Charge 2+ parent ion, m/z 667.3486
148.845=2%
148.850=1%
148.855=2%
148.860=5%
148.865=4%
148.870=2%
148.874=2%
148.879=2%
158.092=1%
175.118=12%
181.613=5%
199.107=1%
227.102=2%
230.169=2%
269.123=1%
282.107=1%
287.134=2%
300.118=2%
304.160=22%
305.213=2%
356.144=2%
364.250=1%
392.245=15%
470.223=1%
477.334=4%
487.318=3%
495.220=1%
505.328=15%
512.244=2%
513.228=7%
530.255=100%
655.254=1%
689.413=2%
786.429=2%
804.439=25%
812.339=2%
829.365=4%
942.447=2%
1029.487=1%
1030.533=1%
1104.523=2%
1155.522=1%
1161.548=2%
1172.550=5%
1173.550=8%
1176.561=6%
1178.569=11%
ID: [TMTpro]-SIPSDPEER
Probability: 0.99
Formula: C50[13C]7H93N13[15N]2O21; Theoretical neutral mass: 1332.6846 Da; Share of listed intensity explained: 79%; Bond coverage: 6 of 8; From protein: Chromodomain-helicase-DNA-binding protein 1 (CHD1, O14646); Residues: 1227-1235; Organism: Homo sapiens; Measured neutral mass: 1332.683 Da
Annotated peaks: 175.118: y1; 304.160: y2; 530.255: y4; 829.365: y7; 942.447: y8; 392.245: b1; 505.328: b2; 689.413: b4; 804.439: b5; 1030.533: b7; 158.092: y1-NH3; 287.134: y2-NH3; 512.244: y4-H2O; 513.228: y4-NH3; 812.339: y7-NH3; 487.318: b2-H2O; 786.429: b5-H2O; 364.250: a1; 477.334: a2; 199.107: internal PE-CO; 227.102: internal PE; 282.107: internal PSD-H2O; 300.118: internal PSD; 356.144: internal PEE; 655.254: internal PSDPEE; 305.213: whole tag

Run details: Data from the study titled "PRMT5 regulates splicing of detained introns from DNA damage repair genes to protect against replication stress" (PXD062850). The origin of the sample is Homo sapiens. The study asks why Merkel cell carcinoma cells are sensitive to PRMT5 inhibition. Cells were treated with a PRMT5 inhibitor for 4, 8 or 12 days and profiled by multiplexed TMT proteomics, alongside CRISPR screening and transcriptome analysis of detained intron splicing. The protein sample was treated with trypsin for digestion. Mass spectrometer Orbitrap Eclipse, fragmentation HCD.